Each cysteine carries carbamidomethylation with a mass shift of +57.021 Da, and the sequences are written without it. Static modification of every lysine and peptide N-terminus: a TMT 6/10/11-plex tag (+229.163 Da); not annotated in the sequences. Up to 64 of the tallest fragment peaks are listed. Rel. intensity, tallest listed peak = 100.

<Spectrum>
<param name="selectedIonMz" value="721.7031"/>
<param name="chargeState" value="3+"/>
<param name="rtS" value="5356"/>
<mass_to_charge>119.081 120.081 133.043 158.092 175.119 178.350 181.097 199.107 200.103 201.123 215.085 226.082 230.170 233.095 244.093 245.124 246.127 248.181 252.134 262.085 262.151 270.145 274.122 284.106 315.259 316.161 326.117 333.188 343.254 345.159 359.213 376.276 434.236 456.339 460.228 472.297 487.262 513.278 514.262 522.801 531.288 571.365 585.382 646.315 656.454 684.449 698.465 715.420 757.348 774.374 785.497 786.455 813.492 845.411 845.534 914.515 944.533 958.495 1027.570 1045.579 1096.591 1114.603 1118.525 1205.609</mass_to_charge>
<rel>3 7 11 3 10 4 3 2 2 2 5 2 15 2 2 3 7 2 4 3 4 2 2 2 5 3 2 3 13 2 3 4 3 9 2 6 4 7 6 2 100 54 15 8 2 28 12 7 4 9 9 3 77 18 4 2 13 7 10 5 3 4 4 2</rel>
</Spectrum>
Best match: LIDLEMTCLAQDPTASR
Estimated probability: 0.99
PTMs: only the fixed ones
Bond coverage: 16 of 16
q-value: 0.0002
Source protein: Ectopic P granules protein 5 homolog (EPG5, Q9HCE0)
Protein positions: 1938-1954
Taxon: Homo sapiens
Precursor neutral mass: 2162.087 Da
Order not shown by the fragments: none
Peak annotations:
133.043 → immonium C(cam)
158.092 → y1-NH3
175.119 → y1
181.097 → int(PT-H2O)
199.107 → int(PT)
200.103 → int(AQ)
215.085 → int(MT-H2O)
230.170 → intact tag
233.095 → int(MT)
244.093 → int(QD)
245.124 → y2-NH3
246.127 → int(CL-CO)
252.134 → int(PTA-H2O)
262.085 → int(TC)
262.151 → y2
270.145 → int(PTA)
274.122 → int(CL)
315.259 → a1
316.161 → y3-NH3
333.188 → y3
343.254 → b1
345.159 → int(CLA)
434.236 → y4
456.339 → b2
513.278 → y5-H2O
514.262 → y5-NH3
531.288 → y5
571.365 → b3
646.315 → y6
656.454 → a4
684.449 → b4
757.348 → y7-NH3
774.374 → y7
785.497 → a5
813.492 → b5
845.411 → y8
944.533 → b6
958.495 → y9
1027.570 → b7-H2O
1045.579 → b7
1118.525 → y10
1205.609 → b8

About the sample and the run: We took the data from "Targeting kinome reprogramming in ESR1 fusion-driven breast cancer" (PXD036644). The study covers Homo sapiens and Mus musculus. Sample conditions: material: patient-derived xenograft tumor; clinical group: ER-positive breast cancer; fraction: 04. Protein digestion was performed with trypsin. The peptide ions were fragmented by HCD; the mass spectrometer was LTQ Orbitrap.